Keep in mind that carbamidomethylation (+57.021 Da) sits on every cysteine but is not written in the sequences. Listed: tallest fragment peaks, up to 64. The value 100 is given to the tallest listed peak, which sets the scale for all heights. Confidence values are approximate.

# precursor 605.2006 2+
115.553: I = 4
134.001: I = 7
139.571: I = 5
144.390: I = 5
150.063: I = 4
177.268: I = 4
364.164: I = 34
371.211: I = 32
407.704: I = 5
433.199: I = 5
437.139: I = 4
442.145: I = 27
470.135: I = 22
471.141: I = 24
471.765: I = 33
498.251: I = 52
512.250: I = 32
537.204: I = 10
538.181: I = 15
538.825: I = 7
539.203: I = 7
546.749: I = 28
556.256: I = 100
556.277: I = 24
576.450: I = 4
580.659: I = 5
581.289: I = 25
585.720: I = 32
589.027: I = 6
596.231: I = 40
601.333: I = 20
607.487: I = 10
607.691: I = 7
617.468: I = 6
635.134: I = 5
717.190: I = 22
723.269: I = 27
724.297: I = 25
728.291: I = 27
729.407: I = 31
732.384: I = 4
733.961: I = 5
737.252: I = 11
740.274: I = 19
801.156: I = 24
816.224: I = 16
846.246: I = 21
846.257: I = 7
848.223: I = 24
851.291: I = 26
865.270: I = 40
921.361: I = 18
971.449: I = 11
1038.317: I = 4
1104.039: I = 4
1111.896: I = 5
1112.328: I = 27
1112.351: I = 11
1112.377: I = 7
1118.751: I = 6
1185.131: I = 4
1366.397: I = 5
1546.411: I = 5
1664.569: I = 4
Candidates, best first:
#1 PY(+79.97)ECTDCGK - 60%
#2 anything else - 40%
Neutral mass: 1208.387 Da
Peak assignments: 364.164: y3, 740.274: y6, 1112.351: y8, 470.135: b3, 846.246: b6, 442.145: a3

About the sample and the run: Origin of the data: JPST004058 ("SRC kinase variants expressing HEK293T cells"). The sample comes from Homo sapiens. Experimental condition: strain: HEK293T; material: cell lysate; extract: TiO2 phosphopeptide enrichment. enzyme=trypsin.